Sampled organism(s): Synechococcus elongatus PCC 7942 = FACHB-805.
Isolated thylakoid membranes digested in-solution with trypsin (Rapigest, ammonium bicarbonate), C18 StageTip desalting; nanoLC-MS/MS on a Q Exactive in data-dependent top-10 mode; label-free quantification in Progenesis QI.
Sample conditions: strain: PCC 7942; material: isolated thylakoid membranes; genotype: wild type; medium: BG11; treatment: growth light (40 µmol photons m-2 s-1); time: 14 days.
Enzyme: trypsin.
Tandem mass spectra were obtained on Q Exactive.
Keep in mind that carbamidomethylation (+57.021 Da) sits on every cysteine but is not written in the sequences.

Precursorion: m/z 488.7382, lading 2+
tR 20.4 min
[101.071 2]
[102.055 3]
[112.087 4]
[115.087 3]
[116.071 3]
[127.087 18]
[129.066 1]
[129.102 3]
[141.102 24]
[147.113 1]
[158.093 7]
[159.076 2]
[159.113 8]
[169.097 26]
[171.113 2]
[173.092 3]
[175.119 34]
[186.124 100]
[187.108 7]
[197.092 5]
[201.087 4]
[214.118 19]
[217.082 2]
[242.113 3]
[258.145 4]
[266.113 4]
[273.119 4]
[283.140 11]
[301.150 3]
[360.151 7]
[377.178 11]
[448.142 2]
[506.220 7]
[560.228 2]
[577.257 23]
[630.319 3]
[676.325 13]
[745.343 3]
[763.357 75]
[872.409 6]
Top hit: NVSVAESDR
Assignment confidence: confident, 99%
PTMs: none; Formula: C38H65N13O17; Precursor error: -0.3 ppm; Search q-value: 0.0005; Precursor neutral mass: 975.462 Da; Residues whose order the peaks leave open: N1-V2, S7-D8
Peak assignments: 102.055: immonium E, 112.087: immonium R-NH3, 158.093: y1-NH3, 159.113: int. VS-CO, 169.097: int. VS-H2O, 171.113: int. VA, 173.092: int. AE-CO, 175.119: y1, 186.124: a2, 187.108: int. VS, 197.092: b2-NH3, 201.087: int. AE, 214.118: b2, 217.082: int. ES, 258.145: int. SVA, 273.119: y2-NH3, 283.140: b3-H2O, 301.150: b3, 360.151: y3-NH3, 377.178: y3, 506.220: y4, 560.228: y5-NH3, 577.257: y5, 676.325: y6, 745.343: y7-H2O, 763.357: y7